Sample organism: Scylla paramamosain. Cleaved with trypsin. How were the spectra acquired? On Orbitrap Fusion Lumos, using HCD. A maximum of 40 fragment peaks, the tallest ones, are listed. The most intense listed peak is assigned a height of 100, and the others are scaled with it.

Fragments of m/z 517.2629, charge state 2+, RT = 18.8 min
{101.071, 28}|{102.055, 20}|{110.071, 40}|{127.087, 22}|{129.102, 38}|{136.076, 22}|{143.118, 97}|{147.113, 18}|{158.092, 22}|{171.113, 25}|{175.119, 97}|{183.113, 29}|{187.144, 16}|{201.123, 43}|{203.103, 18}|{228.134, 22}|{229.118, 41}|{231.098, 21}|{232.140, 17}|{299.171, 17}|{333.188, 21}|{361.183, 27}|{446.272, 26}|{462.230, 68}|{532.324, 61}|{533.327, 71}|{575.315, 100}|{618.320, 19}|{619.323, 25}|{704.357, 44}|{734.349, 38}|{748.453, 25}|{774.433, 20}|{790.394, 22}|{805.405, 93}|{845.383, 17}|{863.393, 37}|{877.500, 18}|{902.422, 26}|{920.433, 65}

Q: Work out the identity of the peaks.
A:
| m/z | ion |
|---|---|
| 175.12 | y1+ +R |
| 361.18 | y3+ +GE |
| 462.23 | y4+ +T |
| 575.32 | y5+ +L |
| 704.36 | y6+ +E |
| 805.41 | y7+ +T |
| 920.43 | y8+ +D |
| 229.12 | b2+ +LD |
| 158.09 | y1-NH3+ |
| 902.42 | y8-H2O+ |
| 201.12 | a2+ |
| 203.10 | int(TE-CO) |
| 231.10 | int(TE) |
| 102.06 | Imm-E |

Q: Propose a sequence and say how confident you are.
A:
#1 LDTELTGER | 99%

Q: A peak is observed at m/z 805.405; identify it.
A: The peak at m/z 805.405 comes from y7+, that is, the last 7 residues (TELTGER), charge 1+.

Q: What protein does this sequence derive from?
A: C-type lectin domain-containing protein (O3P69_005516, A0AAW0UC35), residues 69 to 77.